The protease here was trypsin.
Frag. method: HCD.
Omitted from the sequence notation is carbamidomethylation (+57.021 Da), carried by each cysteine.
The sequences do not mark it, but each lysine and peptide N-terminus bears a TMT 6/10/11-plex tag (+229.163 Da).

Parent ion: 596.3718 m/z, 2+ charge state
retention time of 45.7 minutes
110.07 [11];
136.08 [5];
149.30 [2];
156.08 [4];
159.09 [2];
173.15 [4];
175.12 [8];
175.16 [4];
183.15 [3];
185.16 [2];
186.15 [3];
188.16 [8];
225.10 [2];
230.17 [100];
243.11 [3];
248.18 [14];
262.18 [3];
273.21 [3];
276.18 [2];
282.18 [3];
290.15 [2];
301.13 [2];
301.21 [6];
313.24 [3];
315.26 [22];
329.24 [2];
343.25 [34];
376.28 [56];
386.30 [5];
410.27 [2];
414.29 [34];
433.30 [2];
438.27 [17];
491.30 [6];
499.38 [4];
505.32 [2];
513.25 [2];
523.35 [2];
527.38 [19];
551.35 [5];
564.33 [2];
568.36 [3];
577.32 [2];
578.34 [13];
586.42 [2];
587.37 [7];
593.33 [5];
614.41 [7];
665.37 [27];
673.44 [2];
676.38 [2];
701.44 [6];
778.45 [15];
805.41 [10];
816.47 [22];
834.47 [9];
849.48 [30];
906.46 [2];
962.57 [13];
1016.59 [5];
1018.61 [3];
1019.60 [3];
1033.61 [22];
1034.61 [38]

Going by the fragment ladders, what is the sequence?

The 2+ precursor at m/z 596.3718 corresponds to a neutral mass of 1190.729 Da.

y ions in order from the C-terminus, measured from water plus a proton (19.018):
y1 376.28: +357.26 = K(+229.16)
y2 491.30: +115.02 = D
y3 578.34: +87.04 = S
y4 665.37: +87.03 = S
y5 778.45: +113.08 = L/I
y6 849.48: +71.03 = A
Gap between the last y ion and the whole peptide (MH+): 342.26 = L/I with the terminal +229.16

b ions read from the N-terminal end; the starting point is a proton (1.007):
b1 343.25: +342.24 = L/I with the terminal +229.16
b2 414.29: +71.04 = A
b3 527.38: +113.09 = L/I
b4 614.41: +87.03 = S
b5 701.44: +87.03 = S
b6 816.47: +115.03 = D
Last b ion to MH+ minus water: 357.26 = K(+229.16)

Result: LALSSDK, 1190.728 Da (calculated). The mass differences alone cannot distinguish L from I.

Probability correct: 0.99
Marked peaks: y1 at 376.28; y2 at 491.30; y3 at 578.34; y4 at 665.37; y5 at 778.45; y6 at 849.48; b1 at 343.25; b2 at 414.29; b3 at 527.38; b4 at 614.41; b5 at 701.44; b6 at 816.47; a1 at 315.26; a2 at 386.30; a3 at 499.38; a4 at 586.42; precursor-H2O 2+ at 587.37; tag ion at 230.17